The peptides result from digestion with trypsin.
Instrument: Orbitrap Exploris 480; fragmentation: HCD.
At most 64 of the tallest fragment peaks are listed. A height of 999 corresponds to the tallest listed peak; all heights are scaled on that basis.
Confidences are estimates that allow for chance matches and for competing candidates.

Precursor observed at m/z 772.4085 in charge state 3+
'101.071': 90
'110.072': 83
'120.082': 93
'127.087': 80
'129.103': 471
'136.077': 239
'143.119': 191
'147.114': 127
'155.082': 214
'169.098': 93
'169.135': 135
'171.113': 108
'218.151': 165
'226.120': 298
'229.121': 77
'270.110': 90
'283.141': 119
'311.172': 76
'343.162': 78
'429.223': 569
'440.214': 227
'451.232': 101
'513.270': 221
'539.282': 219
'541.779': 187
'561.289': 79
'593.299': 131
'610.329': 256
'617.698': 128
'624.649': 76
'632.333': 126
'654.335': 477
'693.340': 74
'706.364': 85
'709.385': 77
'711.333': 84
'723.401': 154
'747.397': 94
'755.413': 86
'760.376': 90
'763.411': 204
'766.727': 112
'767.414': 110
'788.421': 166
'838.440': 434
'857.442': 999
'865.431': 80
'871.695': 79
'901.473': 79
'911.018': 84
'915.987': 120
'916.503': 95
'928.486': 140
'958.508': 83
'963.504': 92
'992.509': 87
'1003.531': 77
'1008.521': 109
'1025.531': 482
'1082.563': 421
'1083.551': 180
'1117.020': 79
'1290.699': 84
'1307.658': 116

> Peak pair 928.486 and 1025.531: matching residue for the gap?
The two peaks differ by 97.045; this matches proline (P), residue mass 97.053.

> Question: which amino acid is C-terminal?
Lysine, K.

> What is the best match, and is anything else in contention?
AVPVNEVALDPGAGPAPQADLDAK
Confidence: 0.99

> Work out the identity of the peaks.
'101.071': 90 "immonium Q"
'110.072': 83 "unassigned"
'120.082': 93 "unassigned"
'127.087': 80 "int(PG-CO)"
'129.103': 471 "y1-H2O"
'136.077': 239 "unassigned"
'143.119': 191 "a2"
'147.114': 127 "y1"
'155.082': 214 "int(PG)"
'169.098': 93 "int(PA)"
'169.135': 135 "unassigned"
'171.113': 108 "b2"
'218.151': 165 "y2"
'226.120': 298 "int(PQ)"
'229.121': 77 "int(EV)"
'270.110': 90 "int(DPG)"
'283.141': 119 "int(PGAG)"
'311.172': 76 "int(PVN)"
'343.162': 78 "int(VNE)"
'429.223': 569 "y8++"
'440.214': 227 "int(PVNE)"
'451.232': 101 "int(PGAGPA)"
'513.270': 221 "y10++"
'539.282': 219 "int(PVNEV)"
'541.779': 187 "y11++"
'561.289': 79 "y5"
'593.299': 131 "b6-NH3"
'610.329': 256 "b6"
'617.698': 128 "unassigned"
'624.649': 76 "unassigned"
'632.333': 126 "y6"
'654.335': 477 "y14++"
'693.340': 74 "unassigned"
'706.364': 85 "unassigned"
'709.385': 77 "b7"
'711.333': 84 "unassigned"
'723.401': 154 "unassigned"
'747.397': 94 "unassigned"
'755.413': 86 "unassigned"
'760.376': 90 "y7"
'763.411': 204 "b8-NH3"
'766.727': 112 "precursor-NH3+++"
'767.414': 110 "unassigned"
'788.421': 166 "unassigned"
'838.440': 434 "unassigned"
'857.442': 999 "y8"
'865.431': 80 "unassigned"
'871.695': 79 "unassigned"
'901.473': 79 "unassigned"
'911.018': 84 "unassigned"
'915.987': 120 "unassigned"
'916.503': 95 "unassigned"
'928.486': 140 "y9"
'958.508': 83 "unassigned"
'963.504': 92 "unassigned"
'992.509': 87 "unassigned"
'1003.531': 77 "unassigned"
'1008.521': 109 "b10"
'1025.531': 482 "y10"
'1082.563': 421 "y11"
'1083.551': 180 "unassigned"
'1117.020': 79 "unassigned"
'1290.699': 84 "unassigned"
'1307.658': 116 "y14"

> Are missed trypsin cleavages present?
Missed sites: 0.

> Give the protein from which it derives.
UPF0251 protein DEACI_1024 (DEACI_1024, A0A8S0WWQ1), residues 127 to 150.